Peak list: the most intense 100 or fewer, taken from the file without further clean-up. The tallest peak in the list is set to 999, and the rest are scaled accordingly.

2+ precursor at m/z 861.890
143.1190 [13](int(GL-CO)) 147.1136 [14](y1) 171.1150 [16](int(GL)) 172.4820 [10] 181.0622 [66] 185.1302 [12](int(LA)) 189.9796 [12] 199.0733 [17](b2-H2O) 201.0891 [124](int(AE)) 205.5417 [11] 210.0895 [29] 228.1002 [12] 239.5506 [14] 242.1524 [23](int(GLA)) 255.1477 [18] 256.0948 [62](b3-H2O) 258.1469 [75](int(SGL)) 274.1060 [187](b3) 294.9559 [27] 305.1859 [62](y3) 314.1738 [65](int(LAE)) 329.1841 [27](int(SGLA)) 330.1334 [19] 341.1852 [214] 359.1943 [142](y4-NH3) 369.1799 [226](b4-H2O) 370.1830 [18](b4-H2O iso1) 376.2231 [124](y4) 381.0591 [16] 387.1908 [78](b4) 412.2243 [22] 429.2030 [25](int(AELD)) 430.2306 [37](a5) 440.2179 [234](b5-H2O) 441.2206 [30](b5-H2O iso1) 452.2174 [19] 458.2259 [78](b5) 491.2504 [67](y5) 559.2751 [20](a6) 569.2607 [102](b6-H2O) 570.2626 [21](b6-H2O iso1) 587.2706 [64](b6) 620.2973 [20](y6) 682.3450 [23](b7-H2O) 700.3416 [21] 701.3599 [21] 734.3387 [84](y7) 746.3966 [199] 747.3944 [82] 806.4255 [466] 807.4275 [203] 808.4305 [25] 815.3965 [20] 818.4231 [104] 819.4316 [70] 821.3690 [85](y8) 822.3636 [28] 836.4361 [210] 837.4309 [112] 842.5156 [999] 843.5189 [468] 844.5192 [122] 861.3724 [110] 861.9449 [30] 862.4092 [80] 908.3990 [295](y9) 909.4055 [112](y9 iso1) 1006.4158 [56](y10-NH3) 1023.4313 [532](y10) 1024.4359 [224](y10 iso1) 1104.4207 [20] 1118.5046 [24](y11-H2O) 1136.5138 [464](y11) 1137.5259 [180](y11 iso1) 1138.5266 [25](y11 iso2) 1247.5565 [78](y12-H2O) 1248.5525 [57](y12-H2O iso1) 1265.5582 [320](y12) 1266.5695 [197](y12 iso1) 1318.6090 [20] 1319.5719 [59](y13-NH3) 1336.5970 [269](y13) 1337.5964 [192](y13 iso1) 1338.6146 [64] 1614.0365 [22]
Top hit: ESGLAELDSSNEDAGTK, probability 99%
Molecular formula: C68H111N19O33; Matched intensity: 57%; Protein match: Protein phosphatase 1B (PPM1B, O75688); Protein's organism: Homo sapiens; Observed mass: 1721.765 Da

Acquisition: In terms of species, the sample is from Homo sapiens. The experiment used HCD for fragmentation.